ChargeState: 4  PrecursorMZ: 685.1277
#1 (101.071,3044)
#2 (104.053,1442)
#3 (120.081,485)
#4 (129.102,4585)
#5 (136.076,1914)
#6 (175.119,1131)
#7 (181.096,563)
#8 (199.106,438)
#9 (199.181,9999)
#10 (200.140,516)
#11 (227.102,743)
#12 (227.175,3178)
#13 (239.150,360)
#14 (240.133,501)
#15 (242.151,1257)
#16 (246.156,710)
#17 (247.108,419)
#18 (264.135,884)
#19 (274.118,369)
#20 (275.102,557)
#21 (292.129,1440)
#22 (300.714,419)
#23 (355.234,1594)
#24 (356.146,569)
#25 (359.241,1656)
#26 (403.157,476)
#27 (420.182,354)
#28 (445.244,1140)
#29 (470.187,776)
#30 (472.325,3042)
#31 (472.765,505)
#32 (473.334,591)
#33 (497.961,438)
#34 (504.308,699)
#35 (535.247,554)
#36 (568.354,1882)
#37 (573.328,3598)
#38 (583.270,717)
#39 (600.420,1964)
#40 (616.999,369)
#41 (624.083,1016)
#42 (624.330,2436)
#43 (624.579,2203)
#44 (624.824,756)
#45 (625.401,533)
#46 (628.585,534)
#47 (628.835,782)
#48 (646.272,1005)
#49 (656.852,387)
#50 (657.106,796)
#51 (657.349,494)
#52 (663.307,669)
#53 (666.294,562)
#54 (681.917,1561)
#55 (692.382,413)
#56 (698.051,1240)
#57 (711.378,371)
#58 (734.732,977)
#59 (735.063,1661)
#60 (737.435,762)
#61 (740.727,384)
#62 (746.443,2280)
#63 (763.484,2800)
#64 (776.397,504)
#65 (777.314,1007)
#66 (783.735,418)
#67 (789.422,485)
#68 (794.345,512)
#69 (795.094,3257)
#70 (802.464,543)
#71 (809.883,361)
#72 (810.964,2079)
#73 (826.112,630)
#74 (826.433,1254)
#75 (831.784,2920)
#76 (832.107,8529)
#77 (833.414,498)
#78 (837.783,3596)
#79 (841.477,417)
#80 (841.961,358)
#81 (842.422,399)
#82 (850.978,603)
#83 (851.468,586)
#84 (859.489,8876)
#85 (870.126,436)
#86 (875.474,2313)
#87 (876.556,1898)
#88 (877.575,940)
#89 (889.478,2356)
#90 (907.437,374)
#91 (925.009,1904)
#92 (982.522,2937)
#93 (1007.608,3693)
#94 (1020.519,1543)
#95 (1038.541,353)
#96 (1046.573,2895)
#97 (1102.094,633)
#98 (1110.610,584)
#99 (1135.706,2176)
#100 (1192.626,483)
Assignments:
y1	175.119
y2	246.156
y3	359.241
y4	472.325
y5	600.420
y5++	300.714
y6	763.484
y8	1007.608
y8++	504.308
y9	1135.706
y9++	568.354
y11++	681.917
y12++	746.443
y12+++	497.961
y13++	810.964
y14++	859.489
y14+++	573.328
y15++	925.009
y16++	982.522
y17++	1046.573
y17+++	698.051
y18++	1110.610
y19+++	795.094
y20+++	837.783
y20++++	628.585
y21+++	875.474
y21++++	656.852
b2	227.175
b3	355.234
b7	889.478
b7++	445.244
b8	1020.519
y12-H2O++	737.435
y14-NH3++	850.978
y18-NH3++	1102.094
a2	199.181
internal-PE-CO	199.106
internal-PE	227.102
internal-LQ	242.151
internal-QY-CO	264.135
internal-QY	292.129
internal-PEE	356.146
internal-PEEN	470.187
internal-PEENI	583.270
imm(Q)	101.071
imm(M)	104.053
imm(Y)	136.076
y20++++ isotope	628.835
y21++++ isotope	657.106
Assignment: LLQYQKDMPEENIKMLYKLLAR [very high]
PTMs: none
Molecular formula: C124H205N31O34S2
Calculated monoisotopic mass: 2736.4707 Da
Share of listed intensity explained: 66%
Bond coverage: 19 of 21
Species: Akkermansia muciniphila
Measured neutral mass: 2736.482 Da

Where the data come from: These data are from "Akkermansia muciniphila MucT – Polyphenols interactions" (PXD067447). Sampled organism(s): Akkermansia muciniphila ATCC BAA-835. Recorded for this sample: strain: MucT (ATCC BAA-835); material: cells; medium: basal medium; treatment: vehicle control; time: 12 h. Protease: trypsin. The instrument in this experiment was Orbitrap Exploris 480; ions were fragmented by HCD.